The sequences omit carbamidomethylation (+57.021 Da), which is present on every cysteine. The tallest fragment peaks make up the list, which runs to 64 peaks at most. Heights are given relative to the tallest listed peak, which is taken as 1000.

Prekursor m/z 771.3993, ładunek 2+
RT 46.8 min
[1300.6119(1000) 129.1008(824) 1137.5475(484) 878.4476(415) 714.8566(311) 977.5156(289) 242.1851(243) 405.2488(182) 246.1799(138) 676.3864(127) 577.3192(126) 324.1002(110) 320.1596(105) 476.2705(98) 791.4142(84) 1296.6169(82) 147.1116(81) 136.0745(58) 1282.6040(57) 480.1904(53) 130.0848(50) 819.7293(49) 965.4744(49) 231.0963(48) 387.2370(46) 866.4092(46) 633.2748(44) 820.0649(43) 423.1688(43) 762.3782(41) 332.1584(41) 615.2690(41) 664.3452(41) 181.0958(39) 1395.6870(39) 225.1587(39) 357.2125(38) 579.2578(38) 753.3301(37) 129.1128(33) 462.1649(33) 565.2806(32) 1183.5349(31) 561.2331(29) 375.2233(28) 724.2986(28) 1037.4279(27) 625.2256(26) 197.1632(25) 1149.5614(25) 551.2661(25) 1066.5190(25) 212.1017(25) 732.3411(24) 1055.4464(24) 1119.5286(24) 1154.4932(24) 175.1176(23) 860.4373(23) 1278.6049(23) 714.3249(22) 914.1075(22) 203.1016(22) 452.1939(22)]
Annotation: 129.10 (y(1)-H2O) | 130.08 (y(1)-NH3) | 136.07 (immonium Y) | 147.11 (y(1)) | 203.10 (int TT) | 225.16 (b(2)-NH3) | 231.10 (int TE) | 242.19 (b(2)) | 246.18 (y(2)) | 324.10 (int YC) | 357.21 (y(3)-H2O) | 375.22 (y(3)) | 387.24 (b(3)-H2O) | 405.25 (b(3)) | 423.17 (int YCV) | 452.19 (int KYC) | 462.16 (int CVSD) | 476.27 (y(4)) | 551.27 (int KYCV) | 565.28 (b(4)) | 577.32 (y(5)) | 664.35 (b(5)) | 676.39 (y(6)) | 714.86 (y(12)^2) | 791.41 (y(7)) | 860.44 (y(8)-H2O) | 866.41 (b(7)) | 878.45 (y(8)) | 965.47 (b(8)) | 977.52 (y(9)) | 1066.52 (b(9)) | 1119.53 (y(10)-H2O) | 1137.55 (y(10)) | 1149.56 (b(10)-H2O) | 1278.60 (b(11)-H2O) | 1282.60 (y(11)-H2O) | 1296.62 (b(11)) | 1300.61 (y(11)) | 1395.69 (b(12))
Proposed sequence: LKYCVSDVTTEVK
Conf.: 99%
Mods: only the fixed ones
Elemental formula: C67H112N16O23S
Error: +2.2 ppm
Backbone bonds with an ion: 12 of 12
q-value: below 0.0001
Protein match: Eukaryotic porin protein (TGME49_263300, A0A125YUK0)
Species: Toxoplasma gondii
Order not fixed by the main ion series: none

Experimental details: The sample was sourced from Toxoplasma gondii ME49. Sample details: strain: ME49; extract: in-gel tryptic digest. Cleaved with trypsin. Run on Orbitrap Eclipse.